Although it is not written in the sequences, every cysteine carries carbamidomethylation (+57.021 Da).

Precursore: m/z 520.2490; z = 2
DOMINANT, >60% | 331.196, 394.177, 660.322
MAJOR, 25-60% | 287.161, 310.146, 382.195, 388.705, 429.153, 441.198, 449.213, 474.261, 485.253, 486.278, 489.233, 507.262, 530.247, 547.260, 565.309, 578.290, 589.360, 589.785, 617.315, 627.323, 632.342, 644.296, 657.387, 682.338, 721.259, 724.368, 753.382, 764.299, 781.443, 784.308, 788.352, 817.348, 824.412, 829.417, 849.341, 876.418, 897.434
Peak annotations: 394.18 y3 +HTH; 507.26 y4 +L; 897.43 y7 +DFQ; 449.21 y7^2; 617.32 y5-H2O
Shortlist:
1. AADFQLHTH - 30%
2. YESLTDPSK - 5%
3. anything else - 65%

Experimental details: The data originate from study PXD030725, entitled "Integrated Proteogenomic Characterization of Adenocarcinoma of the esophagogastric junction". The material is from Homo sapiens. Recorded for this sample: material: esophagogastric junction tissue. Enzymatic digestion was performed using trypsin. Source instrument: autoflex.